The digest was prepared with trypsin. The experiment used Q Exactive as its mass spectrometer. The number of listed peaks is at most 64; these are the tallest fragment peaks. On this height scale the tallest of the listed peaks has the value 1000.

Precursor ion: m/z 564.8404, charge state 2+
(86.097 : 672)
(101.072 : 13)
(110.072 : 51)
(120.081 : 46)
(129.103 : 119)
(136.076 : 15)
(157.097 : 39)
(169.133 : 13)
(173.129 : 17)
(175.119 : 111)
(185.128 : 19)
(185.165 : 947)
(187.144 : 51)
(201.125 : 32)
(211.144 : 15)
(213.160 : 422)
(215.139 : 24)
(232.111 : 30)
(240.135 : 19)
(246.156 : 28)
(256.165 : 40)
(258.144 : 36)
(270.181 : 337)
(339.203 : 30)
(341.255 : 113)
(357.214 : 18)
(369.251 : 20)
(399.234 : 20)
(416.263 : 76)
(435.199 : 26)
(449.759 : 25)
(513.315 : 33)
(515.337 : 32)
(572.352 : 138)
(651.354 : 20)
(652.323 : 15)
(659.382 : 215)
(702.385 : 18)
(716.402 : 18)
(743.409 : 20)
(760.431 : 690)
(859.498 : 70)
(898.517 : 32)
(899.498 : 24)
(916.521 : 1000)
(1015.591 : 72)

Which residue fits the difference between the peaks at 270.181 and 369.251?
With a residue mass of 99.068, valine (V) matches the gap of 99.070.

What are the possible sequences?
IVGVTSGVGLAR (high)

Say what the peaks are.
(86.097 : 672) [imm L/I]
(101.072 : 13) [unassigned]
(110.072 : 51) [unassigned]
(120.081 : 46) [unassigned]
(129.103 : 119) [VG-CO internal]
(136.076 : 15) [unassigned]
(157.097 : 39) [VG internal]
(169.133 : 13) [unassigned]
(173.129 : 17) [VT-CO internal]
(175.119 : 111) [y1]
(185.128 : 19) [LA internal]
(185.165 : 947) [a2]
(187.144 : 51) [unassigned]
(201.125 : 32) [VT internal]
(211.144 : 15) [unassigned]
(213.160 : 422) [b2]
(215.139 : 24) [unassigned]
(232.111 : 30) [unassigned]
(240.135 : 19) [GVT-H2O internal]
(246.156 : 28) [y2]
(256.165 : 40) [VGV internal]
(258.144 : 36) [GVT internal]
(270.181 : 337) [b3]
(339.203 : 30) [unassigned]
(341.255 : 113) [a4]
(357.214 : 18) [VGVT internal]
(369.251 : 20) [b4]
(399.234 : 20) [y4-NH3]
(416.263 : 76) [y4]
(435.199 : 26) [unassigned]
(449.759 : 25) [y10-H2O++]
(513.315 : 33) [unassigned]
(515.337 : 32) [unassigned]
(572.352 : 138) [y6]
(651.354 : 20) [unassigned]
(652.323 : 15) [unassigned]
(659.382 : 215) [y7]
(702.385 : 18) [unassigned]
(716.402 : 18) [unassigned]
(743.409 : 20) [y8-NH3]
(760.431 : 690) [y8]
(859.498 : 70) [y9]
(898.517 : 32) [y10-H2O]
(899.498 : 24) [y10-NH3]
(916.521 : 1000) [y10]
(1015.591 : 72) [y11]

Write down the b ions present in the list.
b2, b3 and b4.

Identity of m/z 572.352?
The ion observed at m/z 572.352 is y6. It represents the last 6 residues (GVGLAR), charge 1+.

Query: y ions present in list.
y1, y2, y4, y6, y7, y8, y9, y10 and y11.